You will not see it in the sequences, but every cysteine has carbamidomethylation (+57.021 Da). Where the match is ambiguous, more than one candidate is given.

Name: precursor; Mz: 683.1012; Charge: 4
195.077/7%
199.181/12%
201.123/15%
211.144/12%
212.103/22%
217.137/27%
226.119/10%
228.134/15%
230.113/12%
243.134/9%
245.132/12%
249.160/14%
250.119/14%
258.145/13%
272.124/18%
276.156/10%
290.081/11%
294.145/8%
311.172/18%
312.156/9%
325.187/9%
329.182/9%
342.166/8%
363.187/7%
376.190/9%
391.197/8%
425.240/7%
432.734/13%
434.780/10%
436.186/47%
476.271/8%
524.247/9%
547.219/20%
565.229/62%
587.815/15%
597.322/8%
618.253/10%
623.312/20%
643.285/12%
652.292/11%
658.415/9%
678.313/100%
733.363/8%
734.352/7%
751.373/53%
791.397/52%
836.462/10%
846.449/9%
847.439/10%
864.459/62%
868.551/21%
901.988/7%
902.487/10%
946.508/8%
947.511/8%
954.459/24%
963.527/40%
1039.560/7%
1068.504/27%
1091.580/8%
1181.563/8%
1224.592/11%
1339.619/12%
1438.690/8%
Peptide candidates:
  LGHSEVQLVQTVVDGVNYLIECEK (0.99)
Calculated mass: 2728.3742 Da | Precursor mass error: +0.6 ppm | Matched intensity: 72% | Source protein: Creatine kinase U-type, mitochondrial (ckmt1, A0A8C4DUQ3) | Residues: 408-431 | Order not shown by the fragments: L1-E5, T11-V12, G15-V16, E23-K24
Assigned peaks: 201.123 is internal TV; 212.103 is internal QT-H2O; 228.134 is internal VQ; 230.113 is internal QT; 243.134 is internal IE; 258.145 is y2-H2O; 272.124 is internal VDG; 276.156 is y2; 290.081 is internal EC; 311.172 is internal VQT-H2O; 329.182 is internal VQT; 376.190 is b7++; 391.197 is internal NYL; 432.734 is b8++; 436.186 is y3; 524.247 is b5; 547.219 is y4-H2O; 565.229 is y4; 587.815 is b11-H2O++; 623.312 is b6; 678.313 is y5; 733.363 is b7-H2O; 734.352 is b7-NH3; 751.373 is b7; 791.397 is y6; 836.462 is a8; 846.449 is b8-H2O; 864.459 is b8; 954.459 is y7; 963.527 is b9; 1068.504 is y8; 1091.580 is b10; 1224.592 is y10; 1339.619 is y11; 1438.690 is y12

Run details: This one is from Dicentrarchus labrax. Liver protein extracted in urea/thiourea/CHAPS, 2-D cleanup, SP3 preparation, Trypsin/LysC digestion; nanoLC on 50 cm C18 EASY-Spray column coupled to Q Exactive, positive DDA top-10 HCD; TOP3 precursor-intensity label-free quantification. Experimental condition: material: liver; time: 85 days of feeding. The digestion used trypsin. MS instrument: Q Exactive.